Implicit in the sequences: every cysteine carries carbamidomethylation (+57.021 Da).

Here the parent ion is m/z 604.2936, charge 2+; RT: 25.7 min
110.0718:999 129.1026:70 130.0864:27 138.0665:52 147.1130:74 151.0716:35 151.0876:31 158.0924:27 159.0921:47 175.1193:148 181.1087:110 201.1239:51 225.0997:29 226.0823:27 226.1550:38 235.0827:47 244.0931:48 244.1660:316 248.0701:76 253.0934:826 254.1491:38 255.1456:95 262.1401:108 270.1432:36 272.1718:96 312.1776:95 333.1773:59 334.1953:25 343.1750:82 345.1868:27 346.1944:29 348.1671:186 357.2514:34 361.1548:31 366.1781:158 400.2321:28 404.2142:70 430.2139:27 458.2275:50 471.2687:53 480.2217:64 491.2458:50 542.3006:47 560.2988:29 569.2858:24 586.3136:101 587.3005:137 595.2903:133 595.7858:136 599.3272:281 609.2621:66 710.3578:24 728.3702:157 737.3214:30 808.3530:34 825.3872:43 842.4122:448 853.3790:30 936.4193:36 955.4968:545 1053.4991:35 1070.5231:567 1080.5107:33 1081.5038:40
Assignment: HDINEGAAQPR
Confidence: very high
Precursor error: -1.2 ppm; Backbone bonds with an ion: 10 of 10; Protein: EF hand-containing protein 1 (Q49B65); Taxon: Gallus gallus; Precursor neutral mass: 1206.573 Da
Ions assigned:
110.0718 999 imm H
129.1026 70 unknown
130.0864 27 unknown
138.0665 52 unknown
147.1130 74 unknown
151.0716 35 unknown
151.0876 31 unknown
158.0924 27 y1-NH3
159.0921 47 unknown
175.1193 148 y1
181.1087 110 unknown
201.1239 51 unknown
225.0997 29 a2
226.0823 27 int. NE-H2O
226.1550 38 unknown
235.0827 47 b2-H2O
244.0931 48 int. NE
244.1660 316 unknown
248.0701 76 unknown
253.0934 826 b2
254.1491 38 unknown
255.1456 95 y2-NH3
262.1401 108 unknown
270.1432 36 unknown
272.1718 96 y2
312.1776 95 unknown
333.1773 59 unknown
334.1953 25 unknown
343.1750 82 unknown
345.1868 27 unknown
346.1944 29 unknown
348.1671 186 b3-H2O
357.2514 34 unknown
361.1548 31 unknown
366.1781 158 b3
400.2321 28 y3
404.2142 70 unknown
430.2139 27 unknown
458.2275 50 unknown
471.2687 53 y4
480.2217 64 b4
491.2458 50 unknown
542.3006 47 y5
560.2988 29 unknown
569.2858 24 unknown
586.3136 101 unknown
587.3005 137 unknown
595.2903 133 p-H2O++
595.7858 136 p-NH3++
599.3272 281 y6
609.2621 66 b5
710.3578 24 y7-H2O
728.3702 157 y7
737.3214 30 b7
808.3530 34 b8
825.3872 43 y8-NH3
842.4122 448 y8
853.3790 30 unknown
936.4193 36 b9
955.4968 545 y9
1053.4991 35 y10-NH3
1070.5231 567 y10
1080.5107 33 unknown
1081.5038 40 unknown

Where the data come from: Conditions of this sample: organism: Gallus gallus; fraction: high-pH fraction 7. Enzyme: trypsin. The measurements used Q Exactive as the mass spectrometer and HCD for fragmentation.